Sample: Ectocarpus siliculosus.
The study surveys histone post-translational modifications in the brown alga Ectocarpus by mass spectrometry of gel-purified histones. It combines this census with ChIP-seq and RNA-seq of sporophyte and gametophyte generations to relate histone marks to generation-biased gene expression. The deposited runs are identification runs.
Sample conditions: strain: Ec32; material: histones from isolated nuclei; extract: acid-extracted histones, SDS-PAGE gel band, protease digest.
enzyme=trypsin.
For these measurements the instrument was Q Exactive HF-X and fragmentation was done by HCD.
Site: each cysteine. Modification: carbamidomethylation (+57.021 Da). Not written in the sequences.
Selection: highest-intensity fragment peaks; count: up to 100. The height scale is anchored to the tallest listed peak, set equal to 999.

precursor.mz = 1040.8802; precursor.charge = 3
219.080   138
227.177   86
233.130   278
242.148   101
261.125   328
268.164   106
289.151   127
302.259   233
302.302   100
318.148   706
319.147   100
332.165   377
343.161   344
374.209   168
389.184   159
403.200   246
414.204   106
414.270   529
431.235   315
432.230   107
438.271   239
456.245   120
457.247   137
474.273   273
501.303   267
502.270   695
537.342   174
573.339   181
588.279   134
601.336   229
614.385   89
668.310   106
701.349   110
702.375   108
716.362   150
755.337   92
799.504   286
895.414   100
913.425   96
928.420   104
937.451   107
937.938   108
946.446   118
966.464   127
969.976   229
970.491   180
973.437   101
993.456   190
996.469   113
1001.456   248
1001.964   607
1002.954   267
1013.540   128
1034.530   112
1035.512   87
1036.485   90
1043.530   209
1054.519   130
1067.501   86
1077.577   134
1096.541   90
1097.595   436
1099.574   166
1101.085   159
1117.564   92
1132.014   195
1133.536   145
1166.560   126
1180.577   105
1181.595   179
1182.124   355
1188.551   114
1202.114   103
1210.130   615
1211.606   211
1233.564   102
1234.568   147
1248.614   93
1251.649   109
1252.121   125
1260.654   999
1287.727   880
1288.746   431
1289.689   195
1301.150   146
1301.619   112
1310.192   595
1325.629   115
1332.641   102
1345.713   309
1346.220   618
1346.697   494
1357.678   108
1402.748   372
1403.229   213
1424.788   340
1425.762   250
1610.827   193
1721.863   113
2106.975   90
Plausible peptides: {"VAM[+15.9949]LAVTGYLFAEQWHPLYDGKLSPGLK": "secure"}
Mass error: +1.1 ppm
Share of listed intensity explained: 47%
Bonds covered: 14 of 27
Protein: Light harvesting complex protein (LHCP29, D7FPU8)
Protein positions: 84-111
Measured neutral mass: 3119.619 Da
Order not shown by the fragments: V1-M3, Y9-L10, F11-W15, P17-L18, Y19-D20, G21-K22, P25-K28
Labelled peaks: 1260.654 y22++, 1287.727 y12, 318.148 b3, 502.270 b5, 1346.220 y24++ 13C, 1210.130 y21++, 1310.192 y23++, 414.270 y4, 332.165 int AM[+15.9949]L, 1424.788 y13, 431.235 b4, 1345.713 y24++, 799.504 y8, 474.273 a5, 501.303 y5, 403.200 int AM[+15.9949]LA, 438.271 b5-CH4SO, 601.336 b6, 1043.530 y18++, 573.339 a6, 1181.595 y20++, 537.342 b6-CH4SO, 374.209 int PLY, 1077.577 y10, 1252.121 y22-NH3++, 1034.530 y18-H2O++, 1251.649 y22-H2O++, 702.375 b7, 268.164 int PGL, 242.148 y5-H2O++, 614.385 y6